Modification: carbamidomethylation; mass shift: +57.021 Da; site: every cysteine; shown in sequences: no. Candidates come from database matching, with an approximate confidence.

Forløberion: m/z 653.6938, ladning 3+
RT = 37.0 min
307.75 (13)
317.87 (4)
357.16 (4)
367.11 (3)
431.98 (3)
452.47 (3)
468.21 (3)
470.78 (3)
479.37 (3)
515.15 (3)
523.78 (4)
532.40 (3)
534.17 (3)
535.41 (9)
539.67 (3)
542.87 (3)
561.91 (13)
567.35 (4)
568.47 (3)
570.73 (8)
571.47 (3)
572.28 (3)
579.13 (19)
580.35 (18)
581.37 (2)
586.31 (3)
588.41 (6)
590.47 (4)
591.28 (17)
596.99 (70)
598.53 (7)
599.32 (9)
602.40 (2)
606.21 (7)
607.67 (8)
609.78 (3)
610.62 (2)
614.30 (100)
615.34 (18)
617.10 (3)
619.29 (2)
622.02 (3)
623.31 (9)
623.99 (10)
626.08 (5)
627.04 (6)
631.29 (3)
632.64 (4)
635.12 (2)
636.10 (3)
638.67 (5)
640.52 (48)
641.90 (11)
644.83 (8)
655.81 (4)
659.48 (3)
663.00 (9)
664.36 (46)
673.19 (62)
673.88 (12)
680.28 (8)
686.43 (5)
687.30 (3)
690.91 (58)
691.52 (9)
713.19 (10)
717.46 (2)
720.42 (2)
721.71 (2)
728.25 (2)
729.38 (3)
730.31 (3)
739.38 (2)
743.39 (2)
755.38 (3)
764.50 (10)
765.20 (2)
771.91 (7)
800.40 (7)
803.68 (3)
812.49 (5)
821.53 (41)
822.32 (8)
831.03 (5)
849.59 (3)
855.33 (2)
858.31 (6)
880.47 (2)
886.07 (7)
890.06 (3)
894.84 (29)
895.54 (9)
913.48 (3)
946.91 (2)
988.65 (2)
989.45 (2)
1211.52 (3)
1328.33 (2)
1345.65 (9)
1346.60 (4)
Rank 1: GIM(ox)NFTPIRLSVPENVR
Posterior probability: 99%
Formula: C86H143N25O25S
Monoisotopic mass: 1958.0408 Da
Intensity explained: 61%
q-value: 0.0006
Protein match: Redox-sensing transcriptional repressor Rex (rex, A0A2T5I8B5)
Location: 172-188
Species: Trichococcus patagoniensis
Measured neutral mass: 1958.060 Da
Assignments: y5 614.30, y5++ 307.75, y6 713.19, y7 800.40, y8 913.48, y9++ 535.41, y11++ 640.52, y12++ 690.91, y13++ 764.50, y14++ 821.53, y15++ 894.84, y15+++ 596.99, b4 431.98, b5 579.13, b6 680.28, b11++ 623.99, b12 1345.65, b12++ 673.19, b12-H2O++ 664.36, y5 iso1 615.34, b12 iso1 1346.60

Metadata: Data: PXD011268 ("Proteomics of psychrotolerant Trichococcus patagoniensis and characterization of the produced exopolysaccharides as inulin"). Species sampled: Trichococcus patagoniensis. Sample details: strain: DSM 18806T; material: cells; treatment: growth at 0 °C; extract: French press lysate, in-gel tryptic digest; fraction: gel slice d. The digesting enzyme was trypsin. Which instrument and fragmentation? LTQ Orbitrap and CID. Expect fragment mass errors of up to 0.5 m/z.